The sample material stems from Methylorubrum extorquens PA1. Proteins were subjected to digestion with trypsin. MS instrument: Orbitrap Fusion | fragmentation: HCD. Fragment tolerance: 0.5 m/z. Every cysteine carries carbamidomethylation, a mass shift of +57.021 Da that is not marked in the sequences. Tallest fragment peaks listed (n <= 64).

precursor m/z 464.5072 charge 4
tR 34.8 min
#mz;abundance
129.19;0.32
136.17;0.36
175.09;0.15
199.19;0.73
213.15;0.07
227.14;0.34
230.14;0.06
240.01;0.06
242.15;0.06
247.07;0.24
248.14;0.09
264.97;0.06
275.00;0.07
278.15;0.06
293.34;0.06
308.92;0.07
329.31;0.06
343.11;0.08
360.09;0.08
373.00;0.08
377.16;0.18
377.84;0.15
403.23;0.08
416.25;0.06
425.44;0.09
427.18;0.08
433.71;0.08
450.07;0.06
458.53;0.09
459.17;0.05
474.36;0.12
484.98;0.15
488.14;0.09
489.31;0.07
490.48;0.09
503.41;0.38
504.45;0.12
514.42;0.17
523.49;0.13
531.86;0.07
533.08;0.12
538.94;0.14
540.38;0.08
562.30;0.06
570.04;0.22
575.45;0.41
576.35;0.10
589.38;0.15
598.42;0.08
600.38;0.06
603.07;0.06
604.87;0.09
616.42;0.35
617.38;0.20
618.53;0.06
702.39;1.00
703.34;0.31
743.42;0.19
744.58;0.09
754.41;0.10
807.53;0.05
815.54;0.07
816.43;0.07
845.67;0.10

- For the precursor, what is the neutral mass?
  It comes to 1854.000 Da, via (m/z − 1.00728) × 4.

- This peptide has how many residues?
  Peptide length = 15 residues.

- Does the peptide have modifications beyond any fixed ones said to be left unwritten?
  No modification to report.

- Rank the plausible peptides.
  IQKYNYEATKLSIQR, very strong, 99%

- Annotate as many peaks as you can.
  Imm-Y 136.17, y1 175.09, b2 242.15, y5²⁺ 308.92, y6²⁺ 373.00, y3 416.25, y4 503.41, y4 iso1 504.45, y9-H2O²⁺ 514.42, y9²⁺ 523.49, y13³⁺ 538.94, y5-H2O 598.42, y10²⁺ 604.87, y5 616.42, y12²⁺ 743.42, y13²⁺ 807.53, y7 845.67

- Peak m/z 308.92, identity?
  Identity of m/z 308.92: y5²⁺ - the last 5 residues (LSIQR), charge 2+.

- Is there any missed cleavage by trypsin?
  2 in total, after K3 and K10.